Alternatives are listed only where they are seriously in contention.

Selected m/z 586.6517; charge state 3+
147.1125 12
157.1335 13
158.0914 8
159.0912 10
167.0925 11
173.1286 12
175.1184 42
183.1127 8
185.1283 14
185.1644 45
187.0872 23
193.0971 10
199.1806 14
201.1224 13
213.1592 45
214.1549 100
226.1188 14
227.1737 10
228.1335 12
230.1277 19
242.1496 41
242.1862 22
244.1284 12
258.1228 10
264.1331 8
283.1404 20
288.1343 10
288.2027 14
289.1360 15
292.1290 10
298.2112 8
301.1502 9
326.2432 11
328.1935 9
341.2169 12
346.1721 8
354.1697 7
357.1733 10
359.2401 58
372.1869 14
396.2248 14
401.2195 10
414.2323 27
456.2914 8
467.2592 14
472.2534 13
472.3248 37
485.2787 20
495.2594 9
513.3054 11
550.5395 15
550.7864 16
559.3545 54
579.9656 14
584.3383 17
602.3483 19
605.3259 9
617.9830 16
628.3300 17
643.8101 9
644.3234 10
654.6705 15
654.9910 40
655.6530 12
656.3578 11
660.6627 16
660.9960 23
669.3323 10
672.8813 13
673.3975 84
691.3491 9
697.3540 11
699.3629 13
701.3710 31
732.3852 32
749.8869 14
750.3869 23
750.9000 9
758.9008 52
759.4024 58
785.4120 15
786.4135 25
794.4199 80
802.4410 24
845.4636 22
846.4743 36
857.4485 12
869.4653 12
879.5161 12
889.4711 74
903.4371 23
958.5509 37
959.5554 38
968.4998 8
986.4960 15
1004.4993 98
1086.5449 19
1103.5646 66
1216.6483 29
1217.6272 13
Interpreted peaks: y1 +R at 175.1184, y2 +I at 288.2027, y3 +A at 359.2401, y4 +L at 472.3248, y5 +S at 559.3545, y6 +N at 673.3975, y7 +E at 802.4410, y8 +S at 889.4711, y9 +D at 1004.4993, y10 +V at 1103.5646, y11 +L at 1216.6483, y12++ +K at 672.8813, y14++ +GD at 758.9008, y15++ +A at 794.4199, b2 +[Carbamidomethyl]-LA at 242.1496, b6++ at 328.1935, b8 +VD at 869.4653, b12++ at 643.8101, y1-NH3 at 158.0914, y7-NH3 at 785.4120, y9-H2O at 986.4960, y10-NH3 at 1086.5449, y14-NH3++ at 750.3869, b13-H2O++ at 691.3491, a2 at 214.1549, int LA-CO at 157.1335, int SL-CO at 173.1286, int SL-H2O at 183.1127, int LA at 185.1283, int LV-CO at 185.1644, int SL at 201.1224, int LV at 213.1592, int KL at 242.1862, int DK at 244.1284, int LAI at 298.2112, int GDK at 301.1502, int AGDK at 372.1869, int GDKL at 414.2323, y14++ isotope at 759.4024
First choice: [Carbamidomethyl]-LAGDKLVDSENSLAIR
Probability correct: 70%
Observed mass: 1756.933 Da

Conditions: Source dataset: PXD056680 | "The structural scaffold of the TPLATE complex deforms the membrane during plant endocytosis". Origin (species): Arabidopsis thaliana. Cleavage enzyme: trypsin.